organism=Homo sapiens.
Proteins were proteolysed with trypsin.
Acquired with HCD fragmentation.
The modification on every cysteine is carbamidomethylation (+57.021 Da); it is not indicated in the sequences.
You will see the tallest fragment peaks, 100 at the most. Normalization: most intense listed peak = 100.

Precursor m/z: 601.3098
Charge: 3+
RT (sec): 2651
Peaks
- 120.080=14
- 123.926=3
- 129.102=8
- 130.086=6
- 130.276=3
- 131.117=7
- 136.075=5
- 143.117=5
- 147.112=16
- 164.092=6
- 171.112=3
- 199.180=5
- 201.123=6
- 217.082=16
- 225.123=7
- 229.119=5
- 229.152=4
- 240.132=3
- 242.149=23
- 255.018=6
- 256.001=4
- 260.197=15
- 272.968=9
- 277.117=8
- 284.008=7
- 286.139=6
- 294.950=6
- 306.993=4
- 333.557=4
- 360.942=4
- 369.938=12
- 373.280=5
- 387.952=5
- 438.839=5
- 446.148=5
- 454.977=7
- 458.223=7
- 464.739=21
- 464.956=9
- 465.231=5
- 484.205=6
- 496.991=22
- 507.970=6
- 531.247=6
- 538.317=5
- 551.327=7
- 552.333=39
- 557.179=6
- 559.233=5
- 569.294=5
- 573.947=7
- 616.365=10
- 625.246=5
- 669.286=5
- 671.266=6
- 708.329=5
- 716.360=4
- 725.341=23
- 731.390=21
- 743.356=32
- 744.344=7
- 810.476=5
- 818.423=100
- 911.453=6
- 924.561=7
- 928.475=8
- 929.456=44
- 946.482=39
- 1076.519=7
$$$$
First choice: IQSELDGLQSDNEILK (very strong)
Intensity explained: 58%
Protein's organism: Homo sapiens
Precursor neutral mass: 1800.908 Da
Order not fixed by the main ion series: I1-Q2, S3-E4, L5-G7, N12-E13
Annotated peaks: 818.423 y7+, 929.456 y8-NH3+, 946.482 y8+, 743.356 b7+, 725.341 b7-H2O+, 242.149 b2+, 464.739 y8-H2O++, 731.390 y6+, 217.082 int SE, 147.112 y1+, 260.197 y2+, 616.365 y5+, 928.475 y8-H2O+, 129.102 y1-H2O+, 458.223 b4+, 225.123 b2-NH3+, 201.123 int LD-CO, 286.139 int LDG, 130.086 y1-NH3+, 143.117 int GL-CO, 229.119 int LD, 465.231 y8-NH3++, 373.280 y3+, 446.148 int SDNE, 171.112 int GL